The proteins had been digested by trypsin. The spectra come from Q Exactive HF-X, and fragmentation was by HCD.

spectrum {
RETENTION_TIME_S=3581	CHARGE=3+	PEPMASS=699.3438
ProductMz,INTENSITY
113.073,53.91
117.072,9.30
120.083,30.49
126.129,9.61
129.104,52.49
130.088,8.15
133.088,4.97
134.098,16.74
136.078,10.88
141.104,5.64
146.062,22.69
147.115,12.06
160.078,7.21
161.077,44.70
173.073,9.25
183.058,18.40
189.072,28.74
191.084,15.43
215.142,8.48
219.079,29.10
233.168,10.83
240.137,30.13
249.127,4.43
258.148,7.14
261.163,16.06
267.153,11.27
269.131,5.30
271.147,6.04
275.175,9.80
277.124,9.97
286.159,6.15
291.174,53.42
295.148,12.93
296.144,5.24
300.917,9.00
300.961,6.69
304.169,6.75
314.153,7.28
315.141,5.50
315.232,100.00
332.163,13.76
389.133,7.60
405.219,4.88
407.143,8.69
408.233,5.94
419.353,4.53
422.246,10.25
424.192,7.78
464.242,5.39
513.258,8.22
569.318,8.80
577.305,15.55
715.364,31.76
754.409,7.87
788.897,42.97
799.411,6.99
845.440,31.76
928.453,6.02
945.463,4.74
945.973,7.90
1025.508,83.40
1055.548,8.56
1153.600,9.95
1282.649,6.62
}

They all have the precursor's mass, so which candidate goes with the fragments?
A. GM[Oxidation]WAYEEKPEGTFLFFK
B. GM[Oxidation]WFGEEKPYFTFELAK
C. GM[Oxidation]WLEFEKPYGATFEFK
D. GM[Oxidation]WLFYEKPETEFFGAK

Answer: D (GM[Oxidation]WLFYEKPETEFFGAK). In terms of matched b and y ions, the counts are 1 for A, 1 for B, 2 for C and 11 for D.

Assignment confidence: 90%
Competing matches: GMW[Oxidation]LFYEKPETEFFGAK (10%)
Identified fragments (top candidate): y1 147.115, y3 275.175, y4 422.246, y5 569.318, y7 799.411, y8 928.453, y9 1025.508, y9^2 513.258, y10 1153.600, y10^2 577.305, y11 1282.649, y1-H2O 129.104, y1-NH3 130.088, y3-NH3 258.148, y4-NH3 405.219, int. EFF 424.192, imm(F) 120.083, imm(Y) 136.078